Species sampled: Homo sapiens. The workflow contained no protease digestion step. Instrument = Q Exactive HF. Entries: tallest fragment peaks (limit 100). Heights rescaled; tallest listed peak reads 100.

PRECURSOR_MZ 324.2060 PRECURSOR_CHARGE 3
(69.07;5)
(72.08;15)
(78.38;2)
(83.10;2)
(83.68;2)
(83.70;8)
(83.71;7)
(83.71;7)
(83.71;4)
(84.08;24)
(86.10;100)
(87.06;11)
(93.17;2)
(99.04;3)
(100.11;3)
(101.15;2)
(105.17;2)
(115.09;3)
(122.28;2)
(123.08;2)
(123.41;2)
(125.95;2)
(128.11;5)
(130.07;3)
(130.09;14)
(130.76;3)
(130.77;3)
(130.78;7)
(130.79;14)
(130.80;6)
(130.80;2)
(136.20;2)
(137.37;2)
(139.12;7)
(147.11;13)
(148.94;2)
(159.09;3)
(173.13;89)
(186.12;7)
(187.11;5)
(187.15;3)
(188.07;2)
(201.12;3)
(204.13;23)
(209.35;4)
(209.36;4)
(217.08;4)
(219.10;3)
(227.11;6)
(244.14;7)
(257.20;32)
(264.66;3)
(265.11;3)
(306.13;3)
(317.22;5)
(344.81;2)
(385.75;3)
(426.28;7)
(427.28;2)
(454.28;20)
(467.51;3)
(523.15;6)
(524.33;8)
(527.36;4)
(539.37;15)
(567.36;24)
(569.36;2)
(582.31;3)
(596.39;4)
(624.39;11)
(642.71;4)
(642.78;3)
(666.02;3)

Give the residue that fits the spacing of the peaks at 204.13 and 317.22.
Between the peaks lies a gap of 113.09, matching leucine or isoleucine (L/I), for which the residue mass is 113.08.

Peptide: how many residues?
9 amino acid residues.

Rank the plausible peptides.
TVLRPSLGK (0.95)

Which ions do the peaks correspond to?
86.10 immonium L/I, 173.13 a2, 84.08 immonium K-NH3, 567.36 b5, 204.13 y2, 454.28 internal LRPS, 539.37 a5, 72.08 immonium V, 130.09 y1-NH3, 147.11 y1, 186.12 y2-H2O, 426.28 y8-H2O²⁺, 187.11 y2-NH3, 317.22 y3, 201.12 b2, 385.75 y7²⁺